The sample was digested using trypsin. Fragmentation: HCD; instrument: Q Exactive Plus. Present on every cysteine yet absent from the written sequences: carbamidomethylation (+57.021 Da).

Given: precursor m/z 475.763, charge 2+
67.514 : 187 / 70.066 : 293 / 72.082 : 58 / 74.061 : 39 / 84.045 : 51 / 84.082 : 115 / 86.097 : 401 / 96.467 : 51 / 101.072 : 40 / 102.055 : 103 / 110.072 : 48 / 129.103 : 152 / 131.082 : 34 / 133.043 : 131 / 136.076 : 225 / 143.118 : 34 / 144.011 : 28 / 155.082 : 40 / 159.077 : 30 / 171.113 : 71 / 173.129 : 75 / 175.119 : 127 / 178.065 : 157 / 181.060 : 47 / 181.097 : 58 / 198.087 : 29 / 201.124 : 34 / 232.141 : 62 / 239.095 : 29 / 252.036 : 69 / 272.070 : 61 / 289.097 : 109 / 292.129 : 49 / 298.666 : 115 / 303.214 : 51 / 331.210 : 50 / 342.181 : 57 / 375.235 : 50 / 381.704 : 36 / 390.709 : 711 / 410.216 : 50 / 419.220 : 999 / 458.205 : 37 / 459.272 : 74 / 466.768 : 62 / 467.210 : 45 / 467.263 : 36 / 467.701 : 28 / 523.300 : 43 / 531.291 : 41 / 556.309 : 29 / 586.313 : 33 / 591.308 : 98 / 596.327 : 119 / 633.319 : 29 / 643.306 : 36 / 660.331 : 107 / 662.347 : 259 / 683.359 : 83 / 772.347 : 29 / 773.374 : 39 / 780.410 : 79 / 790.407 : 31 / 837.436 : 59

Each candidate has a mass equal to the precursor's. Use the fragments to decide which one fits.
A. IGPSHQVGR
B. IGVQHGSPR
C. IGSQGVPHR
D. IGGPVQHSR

Best fit: A
Matched b and y ions: 13 for A, 6 for B, 6 for C and 6 for D.

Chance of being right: 99%
Ions assigned: 70.066 P immonium, 72.082 V immonium, 84.045 Q-NH3 immonium, 86.097 L/I immonium, 101.072 Q immonium, 110.072 H immonium, 143.118 a2, 155.082 int GP, 171.113 b2, 175.119 y1, 232.141 y2, 298.666 y5^2, 331.210 y3, 342.181 y6^2, 381.704 y7-H2O^2, 390.709 y7^2, 410.216 y8-H2O^2, 419.220 y8^2, 459.272 y4, 596.327 y5, 683.359 y6, 780.410 y7, 837.436 y8